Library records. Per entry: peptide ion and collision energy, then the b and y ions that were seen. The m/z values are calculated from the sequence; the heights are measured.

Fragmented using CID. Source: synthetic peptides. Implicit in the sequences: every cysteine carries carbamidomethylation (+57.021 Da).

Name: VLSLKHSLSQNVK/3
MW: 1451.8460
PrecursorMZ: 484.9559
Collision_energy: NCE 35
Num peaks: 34
147.1128 1 y1
213.1598 8 b2
246.1812 1 y2
271.1891 1 b5++
288.1610 1 y5++
300.1918 1 b3
339.7185 1 b6++
344.7030 1 y6++
360.2242 1 y3
383.2345 2 b7++
388.2191 1 y7++
413.2758 1 b4
439.7766 4 b8++
456.7485 7 y8++
488.2827 1 y4
520.7960 4 y9++
541.3708 1 b5
547.3218 1 b10++
575.3148 10 y5
577.3380 3 y10++
604.3433 2 b11++
620.8541 100 y11++
653.8775 2 b12++
677.3961 16 y12++
678.4297 4 b6
688.3988 2 y6
765.4617 1 b7
775.4308 2 y7
878.5458 1 b8
912.4897 3 y8
965.5778 1 b9
1040.5847 1 y9
1093.6365 1 b10
1207.6793 1 b11

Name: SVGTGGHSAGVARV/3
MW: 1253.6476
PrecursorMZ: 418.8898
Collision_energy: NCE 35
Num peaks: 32
173.1159 1 y3++
187.1077 10 b2
222.6501 1 y4++
244.1292 1 b3
251.1608 1 y5++
274.1874 1 y2
330.1954 1 y7++
342.1590 1 b8++
345.1768 1 b4
345.2245 1 y3
377.6776 1 b9++
398.7249 1 y8++
402.1983 1 b5
406.1883 1 b10++
427.2356 1 y9++
444.2929 1 y4
455.7225 4 b11++
455.7463 4 y10++
459.2198 1 b6
491.2411 1 b12++
501.3144 1 y5
506.2701 2 y11++
534.7809 100 y12++
569.2916 1 b13++
572.3515 1 y6
584.3151 1 y13++
596.2787 1 b7
659.3835 1 y7
683.3107 1 b8
754.3478 1 b9
796.4424 1 y8
811.3693 1 b10

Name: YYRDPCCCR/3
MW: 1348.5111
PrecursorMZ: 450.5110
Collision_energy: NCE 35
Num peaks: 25
168.0784 1 y2++
175.1190 1 y1
242.1212 1 b3++
248.0938 2 y3++
299.6346 28 b4++
327.1339 5 b2
328.1091 1 y4++
335.1496 6 y2
348.1610 5 b5++
376.6355 100 y5++
428.1763 14 b6++
434.1489 2 y6++
483.2350 1 b3
495.1802 31 y3
508.1917 2 b7++
512.1995 67 y7++
588.2070 1 b8++
593.7311 53 y8++
598.2620 47 b4
655.2109 4 y4
695.3148 2 b5
752.2637 6 y5
855.3454 1 b6
867.2906 1 y6
1015.3760 1 b7

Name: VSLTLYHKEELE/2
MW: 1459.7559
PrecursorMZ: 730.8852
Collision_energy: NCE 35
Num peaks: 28
261.1445 6 y2
300.1918 2 b3
390.1871 1 y3
401.2395 8 b4
471.7740 2 b8++
474.2271 2 y7++
514.3235 5 b5
519.2297 19 y4
530.7691 6 y8++
536.2953 6 b9++
581.2930 14 y9++
600.8166 29 b10++
637.8350 25 y10++
647.3246 28 y5
657.3586 100 b11++
677.3868 19 b6
681.3510 26 y11++
784.3835 32 y6
814.4457 14 b7
942.5407 8 b8
947.4469 46 y7
1060.5310 18 y8
1071.5834 8 b9
1161.5786 11 y9
1200.6259 15 b10
1274.6627 1 y10
1313.7100 2 b11
1361.6947 1 y11